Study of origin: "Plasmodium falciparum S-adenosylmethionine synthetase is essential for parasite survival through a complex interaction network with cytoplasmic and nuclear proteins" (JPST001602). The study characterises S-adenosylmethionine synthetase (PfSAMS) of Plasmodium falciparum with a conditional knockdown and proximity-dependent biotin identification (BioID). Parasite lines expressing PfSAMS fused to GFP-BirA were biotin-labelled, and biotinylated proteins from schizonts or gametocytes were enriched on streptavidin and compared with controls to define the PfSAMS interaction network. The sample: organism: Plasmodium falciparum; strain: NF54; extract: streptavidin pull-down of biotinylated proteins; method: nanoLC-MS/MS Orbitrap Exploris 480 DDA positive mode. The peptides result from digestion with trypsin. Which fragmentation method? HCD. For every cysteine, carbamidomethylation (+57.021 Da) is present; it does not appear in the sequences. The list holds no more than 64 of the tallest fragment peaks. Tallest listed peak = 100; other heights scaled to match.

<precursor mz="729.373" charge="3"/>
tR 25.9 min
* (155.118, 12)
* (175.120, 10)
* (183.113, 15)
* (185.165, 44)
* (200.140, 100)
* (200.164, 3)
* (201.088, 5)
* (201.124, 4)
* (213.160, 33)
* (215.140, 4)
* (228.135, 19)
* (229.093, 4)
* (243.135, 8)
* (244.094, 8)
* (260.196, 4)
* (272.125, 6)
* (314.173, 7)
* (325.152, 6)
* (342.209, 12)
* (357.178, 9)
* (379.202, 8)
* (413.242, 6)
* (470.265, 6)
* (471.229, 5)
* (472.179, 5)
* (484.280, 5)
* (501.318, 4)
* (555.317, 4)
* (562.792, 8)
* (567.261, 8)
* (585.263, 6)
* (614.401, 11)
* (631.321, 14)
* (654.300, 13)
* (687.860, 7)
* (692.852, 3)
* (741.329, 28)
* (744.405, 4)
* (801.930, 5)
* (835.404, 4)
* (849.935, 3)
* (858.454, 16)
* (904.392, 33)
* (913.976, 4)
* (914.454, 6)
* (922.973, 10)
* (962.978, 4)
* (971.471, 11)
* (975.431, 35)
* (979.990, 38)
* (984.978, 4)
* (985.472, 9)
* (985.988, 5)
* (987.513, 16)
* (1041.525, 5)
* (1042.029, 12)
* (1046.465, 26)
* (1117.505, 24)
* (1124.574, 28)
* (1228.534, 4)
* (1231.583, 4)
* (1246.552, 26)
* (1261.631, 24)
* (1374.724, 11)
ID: NINENNIIHHEEDINVIR - 0.99
Mods: none
Elemental formula: C92H148N30O32
Monoisotopic mass: 2185.0876 Da
Matched intensity: 45%
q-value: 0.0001
Precursor neutral mass: 2185.097 Da
Residues whose order the peaks leave open: N1-I2, E4-N5, E11-D13, N15-I17
Assigned peaks:
* (155.118, 12) ?
* (175.120, 10) y(1)
* (183.113, 15) ?
* (185.165, 44) ?
* (200.140, 100) a(2)
* (200.164, 3) ?
* (201.088, 5) ?
* (201.124, 4) ?
* (213.160, 33) ?
* (215.140, 4) ?
* (228.135, 19) b(2)
* (229.093, 4) internal-NN
* (243.135, 8) ?
* (244.094, 8) internal-NE
* (260.196, 4) ?
* (272.125, 6) ?
* (314.173, 7) ?
* (325.152, 6) b(3)-NH3
* (342.209, 12) ?
* (357.178, 9) internal-INE
* (379.202, 8) ?
* (413.242, 6) ?
* (470.265, 6) ?
* (471.229, 5) ?
* (472.179, 5) internal-NENN
* (484.280, 5) ?
* (501.318, 4) y(4)
* (555.317, 4) ?
* (562.792, 8) y(9)++
* (567.261, 8) b(5)-H2O
* (585.263, 6) b(5)
* (614.401, 11) y(5)
* (631.321, 14) y(10)++
* (654.300, 13) ?
* (687.860, 7) y(11)++
* (692.852, 3) ?
* (741.329, 28) ?
* (744.405, 4) y(12)++
* (801.930, 5) ?
* (835.404, 4) ?
* (849.935, 3) y(14)-NH3++
* (858.454, 16) ?
* (904.392, 33) ?
* (913.976, 4) y(15)-H2O++
* (914.454, 6) y(15)-NH3++
* (922.973, 10) y(15)++
* (962.978, 4) ?
* (971.471, 11) y(16)-NH3++
* (975.431, 35) ?
* (979.990, 38) y(16)++
* (984.978, 4) ?
* (985.472, 9) ?
* (985.988, 5) ?
* (987.513, 16) y(8)
* (1041.525, 5) ?
* (1042.029, 12) ?
* (1046.465, 26) ?
* (1117.505, 24) ?
* (1124.574, 28) y(9)
* (1228.534, 4) ?
* (1231.583, 4) ?
* (1246.552, 26) ?
* (1261.631, 24) y(10)
* (1374.724, 11) y(11)
Probable second peptide in the scan: VLEAAAYSSGMTMK/2 at m/z 729.85, with b(2) 213.160, y(3) 379.202, b(4) 413.242, b(5) 484.280, b(6) 555.317, y(6) 654.300, y(7) 741.329, y(8) 904.392, y(9) 975.431, y(10) 1046.465, y(11) 1117.505, y(12) 1246.552